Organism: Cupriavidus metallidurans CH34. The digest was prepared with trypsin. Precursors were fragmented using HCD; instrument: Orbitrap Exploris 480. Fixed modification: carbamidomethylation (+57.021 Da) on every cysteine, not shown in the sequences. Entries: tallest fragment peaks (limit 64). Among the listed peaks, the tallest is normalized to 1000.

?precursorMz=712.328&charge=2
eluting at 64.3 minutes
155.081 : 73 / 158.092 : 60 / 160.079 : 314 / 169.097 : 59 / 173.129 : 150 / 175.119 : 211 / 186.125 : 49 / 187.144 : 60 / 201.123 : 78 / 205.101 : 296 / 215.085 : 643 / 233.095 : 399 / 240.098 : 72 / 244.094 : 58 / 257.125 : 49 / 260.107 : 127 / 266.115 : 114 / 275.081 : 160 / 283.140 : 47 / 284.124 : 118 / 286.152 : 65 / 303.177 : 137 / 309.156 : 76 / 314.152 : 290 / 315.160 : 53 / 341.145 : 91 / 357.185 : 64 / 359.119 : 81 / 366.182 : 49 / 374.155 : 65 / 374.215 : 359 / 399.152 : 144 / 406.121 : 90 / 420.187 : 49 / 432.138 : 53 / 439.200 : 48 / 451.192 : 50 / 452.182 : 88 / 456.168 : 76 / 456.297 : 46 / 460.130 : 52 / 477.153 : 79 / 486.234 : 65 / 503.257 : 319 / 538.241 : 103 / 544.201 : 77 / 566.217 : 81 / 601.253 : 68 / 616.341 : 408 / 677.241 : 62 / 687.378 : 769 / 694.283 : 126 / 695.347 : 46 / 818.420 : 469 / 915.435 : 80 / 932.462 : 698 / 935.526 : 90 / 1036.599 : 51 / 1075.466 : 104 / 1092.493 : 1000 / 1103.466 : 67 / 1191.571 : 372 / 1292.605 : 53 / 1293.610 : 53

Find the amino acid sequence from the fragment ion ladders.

Precursor m/z 712.328, charge 2+, neutral mass 1422.641 Da.

For the y series, read from the C-terminus and start from water plus a proton (19.018):
y1 175.119: +156.101 = R
y 303.177: +128.058 = a mass that would fit Q, or A + G
y 374.215: +71.038 = A
y 503.257: +129.042 = E
y 616.341: +113.084 = L/I
y 687.378: +71.037 = A
y 818.420: +131.042 = M
y 932.462: +114.042 = N
y 1092.493: +160.031 = C(+57.02)
y 1191.571: +99.078 = V
y 1292.605: +101.034 = T
Mass difference, last y ion to MH+: 131.04 = M

What the steps support is MTVCNMALEA<128.058>R; they leave the rest open. Any L could be I.

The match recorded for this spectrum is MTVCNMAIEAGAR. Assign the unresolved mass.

GA weighs 128.059, for the gap of 128.058.
Peptide mass: 1422.642 Da (calculated).

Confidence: 0.99
Matched peaks:
175.12,y1
303.18,y3
374.22,y4
503.26,y5
616.34,y6
687.38,y7
818.42,y8
932.46,y9
1092.49,y10
1191.57,y11
1292.61,y12
233.10,b2
158.09,y1-NH3
286.15,y3-NH3
357.19,y4-NH3
486.23,y5-NH3
915.44,y9-NH3
1075.47,y10-NH3
538.24,y10-NH3(2+)
215.09,b2-H2O
314.15,b3-H2O
1103.47,b10-H2O
205.10,a2
173.13,TV-CO internal
201.12,TV internal
260.11,VC internal
275.08,CN internal
406.12,CNM internal
1293.61,y12 iso1